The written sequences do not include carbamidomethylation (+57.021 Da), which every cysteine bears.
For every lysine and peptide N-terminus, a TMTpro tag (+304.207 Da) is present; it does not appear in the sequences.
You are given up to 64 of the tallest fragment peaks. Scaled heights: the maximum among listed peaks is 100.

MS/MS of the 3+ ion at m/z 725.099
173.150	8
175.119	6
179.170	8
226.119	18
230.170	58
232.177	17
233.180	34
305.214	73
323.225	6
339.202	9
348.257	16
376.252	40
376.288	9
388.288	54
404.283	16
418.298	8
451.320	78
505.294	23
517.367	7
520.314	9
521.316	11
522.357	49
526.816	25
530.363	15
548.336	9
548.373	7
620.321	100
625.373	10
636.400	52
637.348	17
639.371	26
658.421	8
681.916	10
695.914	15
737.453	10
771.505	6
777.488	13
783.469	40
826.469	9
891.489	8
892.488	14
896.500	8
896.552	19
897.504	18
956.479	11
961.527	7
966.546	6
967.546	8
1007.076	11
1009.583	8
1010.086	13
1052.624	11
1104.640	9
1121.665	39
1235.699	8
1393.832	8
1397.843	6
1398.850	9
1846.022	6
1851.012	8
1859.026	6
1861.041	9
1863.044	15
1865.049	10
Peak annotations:
451.320,y(1)
522.357,y(2)
636.400,y(3)
783.469,y(4)
896.552,y(5)
1121.665,y(7)
777.488,y(8)^2
376.252,b(1)
505.294,b(2)
620.321,b(3)
1052.624,b(4)
526.816,b(4)^2
639.371,b(6)^2
695.914,b(7)^2
826.469,b(9)^2
1104.640,y(7)-NH3
348.257,a(1)
226.119,internal PQ
339.202,internal PQL
530.363,internal KP
548.336,internal DK
658.421,internal KPQ
771.505,internal KPQL
305.214,whole tag
Candidate: AEDKPQLFNAK
Est. probability: 99%
Modified residues: only the fixed ones; Explained intensity: 58%; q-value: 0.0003; Protein match: Family with sequence similarity 171, member B (Fam171b, D3ZTG3); Taxon: Rattus norvegicus; Precursor neutral mass: 2172.275 Da

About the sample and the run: The sample was taken from Rattus norvegicus. For digestion, trypsin was used. Fragment spectra were generated by HCD and measured on Orbitrap Fusion.